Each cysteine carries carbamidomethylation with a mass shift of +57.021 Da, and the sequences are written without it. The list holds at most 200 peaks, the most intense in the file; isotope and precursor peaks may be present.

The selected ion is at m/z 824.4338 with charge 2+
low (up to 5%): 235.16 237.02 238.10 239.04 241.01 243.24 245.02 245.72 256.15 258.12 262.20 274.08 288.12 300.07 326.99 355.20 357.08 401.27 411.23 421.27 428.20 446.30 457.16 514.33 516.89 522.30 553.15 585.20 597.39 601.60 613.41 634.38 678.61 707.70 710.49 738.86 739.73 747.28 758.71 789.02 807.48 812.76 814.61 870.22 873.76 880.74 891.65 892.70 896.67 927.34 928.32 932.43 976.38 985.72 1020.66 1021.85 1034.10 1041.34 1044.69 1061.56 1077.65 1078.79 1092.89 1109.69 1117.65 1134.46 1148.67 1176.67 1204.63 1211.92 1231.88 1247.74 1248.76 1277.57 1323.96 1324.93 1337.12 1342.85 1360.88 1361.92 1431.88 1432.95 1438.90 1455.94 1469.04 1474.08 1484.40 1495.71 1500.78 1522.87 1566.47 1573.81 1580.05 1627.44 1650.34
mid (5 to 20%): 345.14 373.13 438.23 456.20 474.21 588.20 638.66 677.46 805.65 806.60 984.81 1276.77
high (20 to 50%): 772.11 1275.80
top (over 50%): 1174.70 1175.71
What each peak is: 401.27: y3 +ILR, 514.33: y4 +I, 677.46: y5 +Y, 891.65: y7 +DV, 1020.66: y8 +E, 1077.65: y9 +G, 1174.70: y10 +P, 588.20: y10++, 1275.80: y11 +T, 638.66: y11++, 274.08: b3 +SEG, 373.13: b4 +V, 474.21: b5 +T, 1134.46: b11, 1247.74: b12 +I, 772.11: y14-H2O++, 456.20: b5-H2O, 345.14: a4, 457.16: b5-H2O isotope, 678.61: y5 isotope, 892.70: y7 isotope, 1021.85: y8 isotope, 1078.79: y9 isotope, 1175.71: y10 isotope, 1248.76: b12 isotope, 1276.77: y11 isotope
Candidate: SEGVTPGEDVYIILR
Certainty: very high
Molecular formula: C73H118N18O25
Precursor mass error: +0.9 ppm
Share of listed intensity explained: 70%
Residues whose order the peaks leave open: S1-G3, D9-V10, I13-R15

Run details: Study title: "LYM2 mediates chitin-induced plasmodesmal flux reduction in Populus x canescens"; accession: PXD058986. The sample was sourced from Populus tremula x Populus alba. Experimental condition: strain: INRA 717-1B4; material: leaf; extract: chitin bead affinity pull-down, SDS-PAGE gel slice in-gel tryptic digest. Protease for the digest: trypsin. The instrument was LTQ Orbitrap Velos. Expect fragment mass errors of up to 0.5 m/z.